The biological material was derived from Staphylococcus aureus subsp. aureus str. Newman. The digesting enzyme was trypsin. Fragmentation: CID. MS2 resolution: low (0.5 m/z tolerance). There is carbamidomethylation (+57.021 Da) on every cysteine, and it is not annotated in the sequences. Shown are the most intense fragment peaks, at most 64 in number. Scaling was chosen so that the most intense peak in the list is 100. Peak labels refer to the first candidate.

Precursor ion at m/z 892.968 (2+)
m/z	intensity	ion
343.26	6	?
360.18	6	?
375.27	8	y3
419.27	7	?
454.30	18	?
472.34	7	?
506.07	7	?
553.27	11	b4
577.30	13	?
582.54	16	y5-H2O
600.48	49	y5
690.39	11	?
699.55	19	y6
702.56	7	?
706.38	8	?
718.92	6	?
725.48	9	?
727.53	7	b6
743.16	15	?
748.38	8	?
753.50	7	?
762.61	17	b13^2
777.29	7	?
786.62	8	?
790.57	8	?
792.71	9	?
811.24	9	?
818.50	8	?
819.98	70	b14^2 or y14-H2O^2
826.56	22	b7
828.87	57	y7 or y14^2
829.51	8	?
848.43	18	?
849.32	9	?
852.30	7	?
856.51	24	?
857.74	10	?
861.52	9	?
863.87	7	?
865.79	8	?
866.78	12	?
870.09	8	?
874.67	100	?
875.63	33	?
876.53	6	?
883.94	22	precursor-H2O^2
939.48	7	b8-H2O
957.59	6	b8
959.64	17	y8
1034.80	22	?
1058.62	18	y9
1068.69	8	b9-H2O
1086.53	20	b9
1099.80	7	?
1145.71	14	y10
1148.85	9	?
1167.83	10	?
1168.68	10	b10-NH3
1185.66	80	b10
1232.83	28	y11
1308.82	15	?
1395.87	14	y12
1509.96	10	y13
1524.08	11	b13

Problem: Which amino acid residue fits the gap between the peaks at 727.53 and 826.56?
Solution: The difference is 99.03, which corresponds to valine (V), residue mass 99.07.

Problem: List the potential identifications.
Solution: KFNYSSVMEVPKIDK, probability 99%

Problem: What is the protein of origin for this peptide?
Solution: Large ribosomal subunit protein uL5 (rplE, A6QJ80), residues 19 to 33.

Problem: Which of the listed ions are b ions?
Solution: b4, b6, b7, b8, b9, b10 and b13.